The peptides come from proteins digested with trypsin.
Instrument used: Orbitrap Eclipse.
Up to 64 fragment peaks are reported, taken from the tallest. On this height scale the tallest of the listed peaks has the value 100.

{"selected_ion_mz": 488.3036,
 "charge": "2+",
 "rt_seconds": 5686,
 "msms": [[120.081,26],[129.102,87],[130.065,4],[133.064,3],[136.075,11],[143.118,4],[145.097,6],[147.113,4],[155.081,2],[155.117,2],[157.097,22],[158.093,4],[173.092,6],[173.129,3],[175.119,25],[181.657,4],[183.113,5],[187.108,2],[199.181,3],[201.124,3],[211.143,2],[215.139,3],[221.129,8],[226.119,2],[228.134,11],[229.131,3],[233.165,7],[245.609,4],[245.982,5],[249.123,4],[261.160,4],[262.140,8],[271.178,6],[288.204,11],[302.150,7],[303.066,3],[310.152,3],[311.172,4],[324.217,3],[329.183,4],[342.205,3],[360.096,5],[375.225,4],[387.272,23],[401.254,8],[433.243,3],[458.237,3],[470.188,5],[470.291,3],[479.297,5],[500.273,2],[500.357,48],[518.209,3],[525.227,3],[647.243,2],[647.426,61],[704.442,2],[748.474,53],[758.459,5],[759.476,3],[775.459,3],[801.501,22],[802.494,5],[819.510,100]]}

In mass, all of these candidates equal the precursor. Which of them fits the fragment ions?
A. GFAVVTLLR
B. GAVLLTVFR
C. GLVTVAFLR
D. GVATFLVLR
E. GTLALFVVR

Which one? D, GVATFLVLR. Count the b and y ions that match: 3 for A, 4 for B, 4 for C, 11 for D and 3 for E.

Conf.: 0.99
Annotation: 120.081 -> imm. F | 129.102 -> a2 | 145.097 -> internal AT-28 | 155.081 -> internal AT-18 | 157.097 -> b2 | 158.093 -> y1-17 | 173.092 -> internal AT | 175.119 -> y1 | 221.129 -> internal TF-28 | 228.134 -> b3 | 233.165 -> internal FL-28 | 249.123 -> internal TF | 261.160 -> internal FL | 271.178 -> y2-17 | 288.204 -> y2 | 311.172 -> b4-18 | 324.217 -> y5^2 | 329.183 -> b4 | 387.272 -> y3 | 401.254 -> y7-18^2 | 433.243 -> internal ATFL | 458.237 -> b5-18 | 479.297 -> p-18^2 | 500.357 -> y4 | 647.426 -> y5 | 748.474 -> y6 | 819.510 -> y7